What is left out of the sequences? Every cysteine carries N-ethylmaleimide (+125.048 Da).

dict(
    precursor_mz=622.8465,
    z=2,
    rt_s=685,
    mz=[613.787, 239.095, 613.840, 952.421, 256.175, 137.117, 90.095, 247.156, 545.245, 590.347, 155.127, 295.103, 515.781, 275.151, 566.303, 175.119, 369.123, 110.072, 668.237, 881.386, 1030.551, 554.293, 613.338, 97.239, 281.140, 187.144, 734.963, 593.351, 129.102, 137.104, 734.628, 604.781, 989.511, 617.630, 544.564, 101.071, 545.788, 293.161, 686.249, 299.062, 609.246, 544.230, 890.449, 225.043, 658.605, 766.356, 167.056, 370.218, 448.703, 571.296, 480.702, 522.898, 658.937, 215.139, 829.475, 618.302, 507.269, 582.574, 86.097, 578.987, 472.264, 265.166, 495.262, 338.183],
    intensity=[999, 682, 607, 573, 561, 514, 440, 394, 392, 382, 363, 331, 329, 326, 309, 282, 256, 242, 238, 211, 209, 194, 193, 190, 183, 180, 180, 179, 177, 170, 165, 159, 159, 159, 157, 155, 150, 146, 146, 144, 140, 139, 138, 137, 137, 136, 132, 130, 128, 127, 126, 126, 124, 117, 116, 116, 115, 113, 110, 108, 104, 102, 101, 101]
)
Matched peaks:
| m/z | ion |
|---|---|
| 86.10 | L/I immonium |
| 110.07 | H immonium |
| 137.12 | y1-H2O |
| 155.13 | y1 |
| 187.14 | a2 |
| 215.14 | b2 |
| 256.18 | y2 |
| 338.18 | int. HVT |
| 472.26 | y8(2+) |
| 495.26 | b9(2+) |
| 507.27 | y9-NH3(2+) |
| 515.78 | y9(2+) |
| 545.79 | b10(2+) |
| 566.30 | y10(2+) |
| 593.35 | y5 |
| 613.84 | p-H2O(2+) |
| 829.48 | y7 |
| 890.45 | b8 |
| 989.51 | b9 |
| 1030.55 | y9 |
Possible peptides: {"LTSNHVTHVTK[+8.0142]": 0.99}
Modifications: a heavy SILAC label on K11
Molecular formula: C47[13C]6H89N15[15N]2O17
Calculated monoisotopic mass: 1243.6764 Da
Error: +1.6 ppm
Organism: Drosophila melanogaster
Precursor neutral mass: 1243.678 Da

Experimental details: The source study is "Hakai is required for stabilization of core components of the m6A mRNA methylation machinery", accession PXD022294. Sample origin: Drosophila melanogaster. Sample details: strain: S2R+; material: cells; silac mix: Hakai knockdown (heavy) vs lacZ control knockdown (light), forward. The proteins had been digested by trypsin. Spectra were recorded on Q Exactive Plus using HCD fragmentation.